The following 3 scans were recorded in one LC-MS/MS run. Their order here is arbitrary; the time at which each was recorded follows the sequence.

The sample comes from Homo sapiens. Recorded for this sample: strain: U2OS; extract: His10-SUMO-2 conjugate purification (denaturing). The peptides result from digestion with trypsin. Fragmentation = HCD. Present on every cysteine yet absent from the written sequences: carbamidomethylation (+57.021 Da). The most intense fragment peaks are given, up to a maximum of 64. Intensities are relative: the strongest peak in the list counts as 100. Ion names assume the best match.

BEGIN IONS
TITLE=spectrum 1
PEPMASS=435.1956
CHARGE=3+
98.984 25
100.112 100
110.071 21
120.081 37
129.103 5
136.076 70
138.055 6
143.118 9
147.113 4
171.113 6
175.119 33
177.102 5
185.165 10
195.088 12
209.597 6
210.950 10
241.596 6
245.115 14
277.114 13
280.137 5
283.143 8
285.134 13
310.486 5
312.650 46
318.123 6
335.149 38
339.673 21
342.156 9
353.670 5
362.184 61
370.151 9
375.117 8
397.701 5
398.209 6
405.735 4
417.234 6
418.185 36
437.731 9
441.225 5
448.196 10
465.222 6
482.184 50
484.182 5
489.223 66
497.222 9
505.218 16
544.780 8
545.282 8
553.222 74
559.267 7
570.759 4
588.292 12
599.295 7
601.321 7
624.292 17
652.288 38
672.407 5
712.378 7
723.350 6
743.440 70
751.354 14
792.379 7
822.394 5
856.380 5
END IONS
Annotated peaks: immonium H at 110.071 | immonium F at 120.081 | immonium Y at 136.076 | y1 at 175.119 | y3-CH4SO^2 at 209.597 | y3^2 at 241.596 | y4-CH4SO^2 at 245.115 | y4^2 at 277.114 | a2 at 283.143 | y2-NH3 at 318.123 | y2 at 335.149 | int. FHG at 342.156 | y3-CH4SO at 418.185 | int. HGFV at 441.225 | b3 at 448.196 | y8-CH4SO^2 at 465.222 | y3 at 482.184 | y4-CH4SO at 489.223 | y8^2 at 497.222 | b4 at 505.218 | y4 at 553.222 | y9^2 at 570.759 | y5-CH4SO at 588.292 | a5 at 624.292 | b5 at 652.288 | b6 at 751.354 | y7-CH4SO at 792.379 | b7 at 822.394 | y7 at 856.380
Shortlist:
* YFHGFVAM[Oxidation]CR (0.99)
RT: 42.1 min

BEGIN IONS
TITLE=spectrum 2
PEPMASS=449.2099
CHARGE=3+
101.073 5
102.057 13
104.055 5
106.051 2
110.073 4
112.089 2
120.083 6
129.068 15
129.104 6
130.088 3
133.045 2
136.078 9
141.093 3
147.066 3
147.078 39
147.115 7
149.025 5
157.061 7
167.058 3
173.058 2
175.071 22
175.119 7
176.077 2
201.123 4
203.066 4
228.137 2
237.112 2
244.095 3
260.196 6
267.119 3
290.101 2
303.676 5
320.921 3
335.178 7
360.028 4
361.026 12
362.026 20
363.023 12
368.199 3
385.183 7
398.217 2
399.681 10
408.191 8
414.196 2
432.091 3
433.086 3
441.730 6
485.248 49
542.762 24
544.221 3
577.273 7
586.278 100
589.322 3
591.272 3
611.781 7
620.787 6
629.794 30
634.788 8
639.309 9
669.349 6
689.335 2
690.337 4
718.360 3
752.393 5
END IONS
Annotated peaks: immonium F at 120.083 | a2 at 147.078 | b2-H2O at 157.061 | b2 at 175.071 | y1 at 175.119 | b2 iso1 at 176.077 | int. SD at 203.066 | b3-H2O at 244.095 | int. SSD at 290.101 | y4^2 at 303.676 | y5^2 at 368.199 | y6^2 at 441.730 | y7^2 at 485.248 | y8^2 at 542.762 | y9-H2O^2 at 577.273 | y9^2 at 586.278 | y4-NH3 at 589.322 | y10-H2O^2 at 620.787 | y10^2 at 629.794 | y5-NH3 at 718.360
Shortlist:
* SSSDSFEQFRR (0.99)
RT: 34.6 min

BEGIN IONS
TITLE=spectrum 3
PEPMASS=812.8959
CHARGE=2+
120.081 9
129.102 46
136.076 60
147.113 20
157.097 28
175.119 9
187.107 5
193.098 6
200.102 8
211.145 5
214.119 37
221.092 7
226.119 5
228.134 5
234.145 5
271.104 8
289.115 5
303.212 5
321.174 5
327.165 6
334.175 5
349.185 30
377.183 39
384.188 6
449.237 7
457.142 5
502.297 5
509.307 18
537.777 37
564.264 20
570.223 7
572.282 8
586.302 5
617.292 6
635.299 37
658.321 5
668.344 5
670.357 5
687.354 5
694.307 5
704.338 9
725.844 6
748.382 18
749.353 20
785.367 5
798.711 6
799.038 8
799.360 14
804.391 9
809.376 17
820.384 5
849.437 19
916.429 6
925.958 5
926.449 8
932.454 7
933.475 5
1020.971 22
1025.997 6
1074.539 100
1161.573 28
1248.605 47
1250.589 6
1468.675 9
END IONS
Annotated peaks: a1 at 129.102 | immonium Y at 136.076 | y1 at 147.113 | b1 at 157.097 | int. GY-CO at 193.098 | b2 at 214.119 | int. GY at 221.092 | int. PQ at 226.119 | y2 at 234.145 | y3 at 321.174 | int. PQT at 327.165 | a3 at 349.185 | b3 at 377.183 | y4 at 449.237 | y10^2 at 537.777 | y5 at 564.264 | y11-H2O^2 at 572.282 | y6-H2O at 617.292 | y6 at 635.299 | y14-H2O^2 at 725.844 | y7 at 748.382 | prec-NH3^2 at 804.391 | y8 at 849.437 | y10 at 1074.539 | y11 at 1161.573 | y12 at 1248.605 | y14 at 1468.675
Shortlist:
* [Carbamyl]-IGYSSPQTLADQSSK (0.99)
RT: 63.5 min